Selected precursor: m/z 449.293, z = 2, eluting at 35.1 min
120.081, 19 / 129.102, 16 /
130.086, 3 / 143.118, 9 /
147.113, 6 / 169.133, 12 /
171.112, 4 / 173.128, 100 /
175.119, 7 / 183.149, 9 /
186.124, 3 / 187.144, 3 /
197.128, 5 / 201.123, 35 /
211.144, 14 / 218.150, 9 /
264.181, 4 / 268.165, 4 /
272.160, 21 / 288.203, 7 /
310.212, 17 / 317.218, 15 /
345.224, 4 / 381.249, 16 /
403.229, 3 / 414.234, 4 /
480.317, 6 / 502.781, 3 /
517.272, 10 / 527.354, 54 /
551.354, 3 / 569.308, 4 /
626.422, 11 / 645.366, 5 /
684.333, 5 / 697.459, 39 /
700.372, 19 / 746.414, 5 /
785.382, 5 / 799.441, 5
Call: SLAVPIVAK
How sure: near certain, 99%
Modified residues: none; Chemical formula: C42H76N10O11; Explained intensity: 77%; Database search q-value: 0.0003; Protein match: Titin (TTN, Q8WZ42); Measured neutral mass: 896.571 Da
Assignments: 129.102 = y1-H2O | 130.086 = y1-NH3 | 143.118 = int. AV-CO | 147.113 = y1 | 169.133 = int. VP-CO | 171.112 = int. AV | 173.128 = a2 | 183.149 = int. PI-CO | 197.128 = int. VP | 201.123 = b2 | 211.144 = int. PI | 218.150 = y2 | 264.181 = y5++ | 268.165 = int. AVP | 272.160 = b3 | 310.212 = int. VPI | 317.218 = y3 | 381.249 = int. LAVP | 527.354 = y5 | 626.422 = y6 | 697.459 = y7
Likely co-fragmented peptide: GKLDVQFSGLTKGDAVR [z=4] - 175.119 = y1 | 186.124 = b2 | 345.224 = y3 | 414.234 = b4 | 517.272 = y5 | 645.366 = y6 | 746.414 = y7

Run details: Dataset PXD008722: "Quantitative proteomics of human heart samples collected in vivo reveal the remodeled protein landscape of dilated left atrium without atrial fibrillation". The sample analysed here came from Homo sapiens. The sample: material: right atrium biopsy; clinical group: mitral valve regurgitation; fraction: 10. Digestion enzyme: trypsin. Which instrument and fragmentation? Q Exactive and HCD.